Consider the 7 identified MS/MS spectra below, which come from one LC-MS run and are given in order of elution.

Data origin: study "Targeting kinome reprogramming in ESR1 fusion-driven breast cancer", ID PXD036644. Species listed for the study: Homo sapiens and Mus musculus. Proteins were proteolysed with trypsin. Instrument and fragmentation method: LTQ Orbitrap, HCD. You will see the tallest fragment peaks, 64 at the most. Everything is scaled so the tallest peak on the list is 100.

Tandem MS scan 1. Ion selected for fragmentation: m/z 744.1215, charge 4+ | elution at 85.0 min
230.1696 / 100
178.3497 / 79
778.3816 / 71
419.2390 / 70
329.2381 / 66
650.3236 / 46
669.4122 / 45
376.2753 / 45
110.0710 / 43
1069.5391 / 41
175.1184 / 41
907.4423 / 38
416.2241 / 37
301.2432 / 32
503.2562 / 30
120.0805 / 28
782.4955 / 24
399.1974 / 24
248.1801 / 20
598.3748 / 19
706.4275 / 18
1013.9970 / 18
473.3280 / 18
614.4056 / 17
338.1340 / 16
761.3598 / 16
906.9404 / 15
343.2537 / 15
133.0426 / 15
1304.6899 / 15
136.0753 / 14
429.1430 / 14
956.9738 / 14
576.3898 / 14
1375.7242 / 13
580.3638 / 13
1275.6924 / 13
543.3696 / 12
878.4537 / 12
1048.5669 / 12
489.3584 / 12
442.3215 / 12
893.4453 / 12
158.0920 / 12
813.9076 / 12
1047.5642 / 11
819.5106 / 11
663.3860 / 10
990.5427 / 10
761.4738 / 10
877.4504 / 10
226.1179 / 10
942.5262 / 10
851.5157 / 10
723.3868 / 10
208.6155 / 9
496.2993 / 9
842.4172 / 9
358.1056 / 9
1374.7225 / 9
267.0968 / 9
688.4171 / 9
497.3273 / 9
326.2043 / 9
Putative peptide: [+229.1629]-VPATALC[+57.0215]VFDAHDGEVNAVQFSPGSR, probability 99%
Monoisotopic mass: 2972.4653 Da
Mass error: -2.8 ppm
Backbone bonds with an ion: 16 of 25
Protein: Autophagy-related protein 16-1 (ATG16L1, Q676U5)
Residues: 310-335
Assignments: {"230.1696": "tag ion", "778.3816": "y7+", "329.2381": "b1+", "650.3236": "y6+", "669.4122": "b5+", "110.0710": "immonium H", "175.1184": "y1+", "416.2241": "y4+", "301.2432": "a1+", "503.2562": "y5+", "120.0805": "immonium F", "782.4955": "b6+", "399.1974": "y4-NH3+", "598.3748": "b4+", "761.3598": "y7-NH3+", "906.9404": "b15++", "133.0426": "immonium C(cam)", "1375.7242": "b11+ M+1", "580.3638": "b4-H2O+", "158.0920": "y1-NH3+", "813.9076": "b13++", "877.4504": "y8+", "942.5262": "b7+", "208.6155": "y4++", "842.4172": "b14++", "1374.7225": "b11+", "497.3273": "b3+"}

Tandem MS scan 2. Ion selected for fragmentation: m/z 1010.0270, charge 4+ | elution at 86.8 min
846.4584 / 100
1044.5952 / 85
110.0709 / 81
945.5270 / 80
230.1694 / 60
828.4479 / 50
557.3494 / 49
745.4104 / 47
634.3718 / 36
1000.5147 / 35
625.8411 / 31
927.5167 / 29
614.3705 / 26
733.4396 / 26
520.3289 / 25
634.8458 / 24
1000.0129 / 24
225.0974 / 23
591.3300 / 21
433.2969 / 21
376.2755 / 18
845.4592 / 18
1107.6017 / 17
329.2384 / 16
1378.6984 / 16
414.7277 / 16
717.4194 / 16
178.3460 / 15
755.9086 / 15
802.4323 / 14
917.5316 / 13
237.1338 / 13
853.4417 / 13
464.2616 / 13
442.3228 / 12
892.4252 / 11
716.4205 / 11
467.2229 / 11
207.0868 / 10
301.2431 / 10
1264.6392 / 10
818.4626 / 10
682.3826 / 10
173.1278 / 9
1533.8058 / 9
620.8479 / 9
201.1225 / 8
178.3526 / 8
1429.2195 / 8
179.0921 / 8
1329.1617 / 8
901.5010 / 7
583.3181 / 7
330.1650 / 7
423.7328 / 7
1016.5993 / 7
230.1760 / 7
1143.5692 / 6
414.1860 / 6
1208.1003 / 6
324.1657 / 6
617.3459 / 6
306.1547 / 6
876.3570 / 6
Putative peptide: [+229.1629]-VLDGMTVVHSIELQATDGHDRPLTDC[+57.0215]TIVNSGK[+229.1629], probability 99%
Monoisotopic mass: 4036.0763 Da
Mass error: +0.6 ppm
Backbone bonds with an ion: 21 of 32
Protein: Peptidyl-prolyl cis-trans isomerase C (Ppic, P30412)
Residues: 166-198
Assignments: {"846.4584": "b6+", "1044.5952": "b8+", "110.0709": "immonium H", "945.5270": "b7+", "230.1694": "tag ion", "828.4479": "b6-H2O+", "557.3494": "b3+", "745.4104": "b5+", "634.3718": "y4+", "1000.5147": "y16++ M+1", "625.8411": "b10-H2O++", "927.5167": "b7-H2O+", "614.3705": "b4+", "733.4396": "y5+", "520.3289": "y3+", "634.8458": "b10++", "1000.0129": "y16++", "225.0974": "internal-HS", "591.3300": "b9++", "433.2969": "y2+", "376.2755": "y1+", "845.4592": "y13++", "1107.6017": "y8+", "329.2384": "b1+", "717.4194": "a5+", "755.9086": "b12++", "917.5316": "a7+", "237.1338": "internal-VH", "442.3228": "b2+", "716.4205": "y5-NH3+", "467.2229": "internal-HSIE", "207.0868": "internal-HS-H2O", "301.2431": "a1+", "818.4626": "a6+", "682.3826": "b11-H2O++", "173.1278": "internal-TV-CO", "1533.8058": "y12+", "201.1225": "internal-TV", "330.1650": "internal-SIE", "1016.5993": "a8+", "1143.5692": "y19++", "324.1657": "internal-VHS", "617.3459": "y4-NH3+", "306.1547": "internal-VHS-H2O"}

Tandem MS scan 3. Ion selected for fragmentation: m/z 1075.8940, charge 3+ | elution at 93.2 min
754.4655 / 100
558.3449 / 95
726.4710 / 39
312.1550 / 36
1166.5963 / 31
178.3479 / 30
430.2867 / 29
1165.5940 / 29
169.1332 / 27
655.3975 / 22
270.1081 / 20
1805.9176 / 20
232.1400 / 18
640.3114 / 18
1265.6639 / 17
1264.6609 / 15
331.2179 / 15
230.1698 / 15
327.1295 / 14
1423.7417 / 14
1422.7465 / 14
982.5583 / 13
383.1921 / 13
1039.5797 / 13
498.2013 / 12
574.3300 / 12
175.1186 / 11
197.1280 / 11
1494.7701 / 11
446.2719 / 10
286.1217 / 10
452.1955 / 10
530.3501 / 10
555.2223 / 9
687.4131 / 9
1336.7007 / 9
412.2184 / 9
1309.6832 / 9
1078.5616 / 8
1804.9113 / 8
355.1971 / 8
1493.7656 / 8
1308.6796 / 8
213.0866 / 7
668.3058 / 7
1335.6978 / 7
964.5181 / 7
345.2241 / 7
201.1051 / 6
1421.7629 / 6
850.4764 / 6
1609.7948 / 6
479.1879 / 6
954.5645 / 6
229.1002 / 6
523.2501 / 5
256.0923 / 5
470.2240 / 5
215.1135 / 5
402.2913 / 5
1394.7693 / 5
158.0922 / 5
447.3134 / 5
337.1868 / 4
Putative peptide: [+229.1629]-TVQPVPMGPDGLPVDASAVSNNYIQTLGR, probability 99%
Monoisotopic mass: 3224.6703 Da
Mass error: -3.1 ppm
Backbone bonds with an ion: 22 of 28
Assignments: {"754.4655": "b5+", "558.3449": "b3+", "726.4710": "a5+", "312.1550": "internal-PVD", "1166.5963": "y10+ M+1", "430.2867": "b2+", "1165.5940": "y10+", "169.1332": "internal-PV-CO", "655.3975": "b4+", "270.1081": "internal-GPD", "232.1400": "y2+", "1265.6639": "y11+ M+1", "1264.6609": "y11+", "331.2179": "b1+", "230.1698": "tag ion", "327.1295": "internal-GPDG", "982.5583": "b7+", "383.1921": "internal-PDGL", "1039.5797": "b8+", "498.2013": "internal-PMGPD", "574.3300": "y5+", "175.1186": "y1+", "197.1280": "internal-PV", "1494.7701": "y14+ M+1", "446.2719": "y4+", "286.1217": "internal-PMG", "530.3501": "a3+", "555.2223": "internal-PMGPDG", "687.4131": "y6+", "1336.7007": "y12+ M+1", "1309.6832": "b11+ M+1", "1078.5616": "y9+", "1804.9113": "y17+", "1493.7656": "y14+", "1308.6796": "b11+", "213.0866": "internal-PD", "1335.6978": "y12+", "964.5181": "y8+", "345.2241": "y3+", "201.1051": "internal-PM-CO", "1421.7629": "b12+", "850.4764": "y7+", "479.1879": "internal-SNNY", "954.5645": "a7+", "229.1002": "internal-PM", "470.2240": "internal-PVDAS", "215.1135": "y2-NH3+", "402.2913": "a2+", "158.0922": "y1-NH3+"}

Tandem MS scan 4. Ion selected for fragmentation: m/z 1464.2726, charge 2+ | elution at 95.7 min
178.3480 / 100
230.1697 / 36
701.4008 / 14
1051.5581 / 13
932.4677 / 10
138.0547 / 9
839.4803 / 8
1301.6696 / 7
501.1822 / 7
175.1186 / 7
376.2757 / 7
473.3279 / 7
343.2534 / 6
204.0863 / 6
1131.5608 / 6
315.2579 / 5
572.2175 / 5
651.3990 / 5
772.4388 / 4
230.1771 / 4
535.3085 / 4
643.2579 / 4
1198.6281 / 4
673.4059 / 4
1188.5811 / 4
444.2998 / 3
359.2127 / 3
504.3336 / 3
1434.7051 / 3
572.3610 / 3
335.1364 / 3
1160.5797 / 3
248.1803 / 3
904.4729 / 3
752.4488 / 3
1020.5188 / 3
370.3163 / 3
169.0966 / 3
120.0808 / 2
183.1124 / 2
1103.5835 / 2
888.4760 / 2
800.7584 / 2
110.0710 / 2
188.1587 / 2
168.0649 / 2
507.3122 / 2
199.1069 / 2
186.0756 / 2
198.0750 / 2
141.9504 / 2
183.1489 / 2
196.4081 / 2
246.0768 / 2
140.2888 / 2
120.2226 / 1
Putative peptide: [+229.1629]-LTAGEAC[+57.0215]AQGLVTEVFPDSTFQK[+229.1629], probability 90%
Monoisotopic mass: 2926.5152 Da
Mass error: +5.3 ppm
Backbone bonds with an ion: 16 of 22
Protein: Enoyl-CoA delta isomerase 2 (ECI2, O75521)
Residues: 306-328
Assignments: {"230.1697": "tag ion", "701.4008": "b5+", "1051.5581": "y7+", "932.4677": "b7+", "839.4803": "y5+", "1301.6696": "b11+", "376.2757": "y1+", "343.2534": "b1+", "1131.5608": "b9+", "315.2579": "a1+", "651.3990": "y3+", "772.4388": "b6+", "1198.6281": "y8+", "673.4059": "a5+", "1188.5811": "b10+", "444.2998": "b2+", "504.3336": "y2+", "572.3610": "b4+", "904.4729": "a7+", "752.4488": "y4+", "120.0808": "immonium F"}

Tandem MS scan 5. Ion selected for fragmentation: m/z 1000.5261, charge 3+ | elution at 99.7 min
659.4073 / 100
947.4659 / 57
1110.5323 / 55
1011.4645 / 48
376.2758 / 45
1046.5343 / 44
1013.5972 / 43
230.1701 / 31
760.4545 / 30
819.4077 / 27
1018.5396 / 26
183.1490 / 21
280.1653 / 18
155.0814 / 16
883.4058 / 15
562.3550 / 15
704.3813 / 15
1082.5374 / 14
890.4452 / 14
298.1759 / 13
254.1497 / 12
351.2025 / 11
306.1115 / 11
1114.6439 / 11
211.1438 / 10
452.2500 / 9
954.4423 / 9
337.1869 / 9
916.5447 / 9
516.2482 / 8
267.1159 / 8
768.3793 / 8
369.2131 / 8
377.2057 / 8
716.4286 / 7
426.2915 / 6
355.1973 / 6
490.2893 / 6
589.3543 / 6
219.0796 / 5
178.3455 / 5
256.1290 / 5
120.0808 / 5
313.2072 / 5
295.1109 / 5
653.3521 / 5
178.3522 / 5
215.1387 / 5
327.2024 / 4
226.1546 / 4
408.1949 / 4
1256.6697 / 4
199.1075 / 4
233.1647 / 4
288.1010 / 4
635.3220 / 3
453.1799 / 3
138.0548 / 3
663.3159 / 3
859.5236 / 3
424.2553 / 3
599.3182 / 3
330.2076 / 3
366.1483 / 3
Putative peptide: [+229.1629]-M[+15.9949]LYDDAGVPISAM[+15.9949]FITPGVTPWK[+229.1629], probability 99%
Monoisotopic mass: 2998.5590 Da
Mass error: -0.8 ppm
Backbone bonds with an ion: 16 of 22
Protein: Acid sphingomyelinase-like phosphodiesterase 3b (SMPDL3B, Q92485)
Residues: 285-307
Assignments: {"659.4073": "y3+", "947.4659": "b7-CH4SO+", "1110.5323": "b8+", "1011.4645": "b7+", "376.2758": "y1+", "1046.5343": "b8-CH4SO+", "1013.5972": "y7+", "230.1701": "tag ion", "760.4545": "y4+", "819.4077": "b5-CH4SO+", "183.1490": "internal-PI-CO", "280.1653": "internal-PIS-H2O", "155.0814": "internal-PG", "883.4058": "b5+", "562.3550": "y2+", "704.3813": "b4-CH4SO+", "1082.5374": "a8+", "890.4452": "b6-CH4SO+", "298.1759": "internal-PIS", "254.1497": "internal-GVP", "306.1115": "internal-SAM[+15.9949]", "1114.6439": "y8+", "211.1438": "internal-PI", "452.2500": "internal-PGVTP", "954.4423": "b6+", "916.5447": "y6+", "516.2482": "internal-PISAM[+15.9949]", "267.1159": "internal-M[+15.9949]F-CO", "768.3793": "b4+", "369.2131": "internal-PISA", "377.2057": "b1+", "426.2915": "b2-CH4SO+", "355.1973": "internal-TPGV", "490.2893": "b2+", "589.3543": "b3-CH4SO+", "219.0796": "internal-AM[+15.9949]", "256.1290": "internal-TPG", "120.0808": "immonium F", "295.1109": "internal-M[+15.9949]F", "653.3521": "b3+", "215.1387": "internal-IT", "408.1949": "internal-M[+15.9949]FI", "1256.6697": "b10-CH4SO+", "199.1075": "internal-TP", "288.1010": "internal-SAM[+15.9949]-H2O", "453.1799": "internal-SAM[+15.9949]F", "663.3159": "internal-PISAM[+15.9949]F", "859.5236": "y5+", "330.2076": "y3++", "366.1483": "internal-AM[+15.9949]F"}

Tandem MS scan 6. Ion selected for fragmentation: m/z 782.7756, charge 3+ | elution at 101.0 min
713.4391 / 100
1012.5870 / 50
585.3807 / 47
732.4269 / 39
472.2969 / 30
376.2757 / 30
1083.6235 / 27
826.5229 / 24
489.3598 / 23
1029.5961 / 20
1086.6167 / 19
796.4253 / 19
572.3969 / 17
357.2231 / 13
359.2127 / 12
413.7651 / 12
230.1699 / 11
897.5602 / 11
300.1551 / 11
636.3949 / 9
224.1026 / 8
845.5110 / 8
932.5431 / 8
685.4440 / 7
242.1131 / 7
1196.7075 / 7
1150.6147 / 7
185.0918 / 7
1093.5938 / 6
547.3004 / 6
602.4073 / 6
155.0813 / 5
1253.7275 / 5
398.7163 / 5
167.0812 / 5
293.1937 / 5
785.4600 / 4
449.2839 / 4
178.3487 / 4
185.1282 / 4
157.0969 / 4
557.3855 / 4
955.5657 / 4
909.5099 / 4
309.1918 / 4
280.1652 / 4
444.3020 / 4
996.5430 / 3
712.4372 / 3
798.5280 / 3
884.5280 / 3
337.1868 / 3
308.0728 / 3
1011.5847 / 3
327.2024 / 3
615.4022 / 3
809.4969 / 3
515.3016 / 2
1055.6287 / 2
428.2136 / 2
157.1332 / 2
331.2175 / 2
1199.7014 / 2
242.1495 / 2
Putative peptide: [+229.1629]-ELLQLADALGPSIC[+57.0215]M[+15.9949]LK[+229.1629], probability 99%
Monoisotopic mass: 2345.3104 Da
Mass error: -2.3 ppm
Backbone bonds with an ion: 16 of 16
Assignments: {"713.4391": "b4+", "1012.5870": "b7+", "585.3807": "b3+", "732.4269": "y4-CH4SO+", "472.2969": "b2+", "376.2757": "y1+", "1083.6235": "b8+", "826.5229": "b5+", "489.3598": "y2+", "1029.5961": "y7-CH4SO+", "1086.6167": "y8-CH4SO+", "796.4253": "y4+", "572.3969": "y3-CH4SO+", "359.2127": "b1+", "230.1699": "tag ion", "897.5602": "b6+", "300.1551": "internal-LAD", "636.3949": "y3+", "224.1026": "internal-GPS-H2O", "845.5110": "y5-CH4SO+", "932.5431": "y6-CH4SO+", "685.4440": "a4+", "242.1131": "internal-GPS", "1196.7075": "b9+", "1150.6147": "y8+", "185.0918": "internal-PS", "1093.5938": "y7+", "547.3004": "y7++", "155.0813": "internal-GP", "1253.7275": "b10+", "398.7163": "y4++", "167.0812": "internal-PS-H2O", "185.1282": "internal-LA", "157.0969": "internal-PS-CO", "557.3855": "a3+", "909.5099": "y5+", "444.3020": "a2+", "996.5430": "y6+", "798.5280": "a5+", "308.0728": "internal-C[+57.0215]M[+15.9949]", "809.4969": "b5-NH3+", "515.3016": "y7-CH4SO++", "1055.6287": "a8+", "428.2136": "internal-QLAD", "157.1332": "internal-LA-CO", "331.2175": "a1+", "1199.7014": "y9-CH4SO+", "242.1495": "internal-LQ"}

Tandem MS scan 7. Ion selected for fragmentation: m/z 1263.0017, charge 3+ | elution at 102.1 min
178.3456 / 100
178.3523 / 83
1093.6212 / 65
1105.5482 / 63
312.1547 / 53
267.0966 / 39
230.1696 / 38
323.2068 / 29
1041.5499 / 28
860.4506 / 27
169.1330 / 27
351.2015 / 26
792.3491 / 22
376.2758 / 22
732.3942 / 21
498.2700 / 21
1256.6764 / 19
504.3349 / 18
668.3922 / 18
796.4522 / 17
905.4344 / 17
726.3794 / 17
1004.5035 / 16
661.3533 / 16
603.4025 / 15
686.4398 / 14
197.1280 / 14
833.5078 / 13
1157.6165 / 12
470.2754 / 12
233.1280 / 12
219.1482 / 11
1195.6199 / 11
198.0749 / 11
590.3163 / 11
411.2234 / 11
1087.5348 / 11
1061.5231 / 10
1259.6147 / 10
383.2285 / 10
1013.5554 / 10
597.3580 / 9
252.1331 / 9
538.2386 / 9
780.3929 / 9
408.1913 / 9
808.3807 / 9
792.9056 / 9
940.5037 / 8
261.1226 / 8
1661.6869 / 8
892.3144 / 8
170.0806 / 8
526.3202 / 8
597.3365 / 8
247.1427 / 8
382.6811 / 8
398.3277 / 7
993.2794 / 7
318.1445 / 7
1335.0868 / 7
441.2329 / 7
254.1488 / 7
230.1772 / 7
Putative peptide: [+229.1629]-AAM[+15.9949]AAAQSGTPGPVFVELPVDVLYPYFM[+15.9949]VQK[+229.1629], probability 90%
Monoisotopic mass: 3785.9818 Da
Mass error: +0.4 ppm
Backbone bonds with an ion: 11 of 30
Protein: 2-hydroxyacyl-CoA lyase 2 (ILVBL, A1L0T0)
Residues: 191-221
Assignments: {"1093.6212": "y7-CH4SO+", "1105.5482": "b10+", "312.1547": "internal-PVD", "230.1696": "tag ion", "1041.5499": "b10-CH4SO+", "860.4506": "b7+", "351.2015": "internal-PGPV", "376.2758": "y1+", "732.3942": "b6+", "498.2700": "internal-PGPVF", "504.3349": "y2+", "668.3922": "b6-CH4SO+", "796.4522": "b7-CH4SO+", "1004.5035": "b9+", "661.3533": "b5+", "603.4025": "y3+", "686.4398": "y4-CH4SO+", "833.5078": "y5-CH4SO+", "1157.6165": "y7+", "1195.6199": "b12-CH4SO+", "590.3163": "b4+", "411.2234": "internal-PVDV", "1087.5348": "b10-H2O+", "1259.6147": "b12+", "597.3580": "b5-CH4SO+", "252.1331": "internal-PGP", "408.1913": "internal-PYF", "940.5037": "b9-CH4SO+", "526.3202": "b4-CH4SO+", "597.3365": "internal-PGPVFV", "254.1488": "internal-GPV"}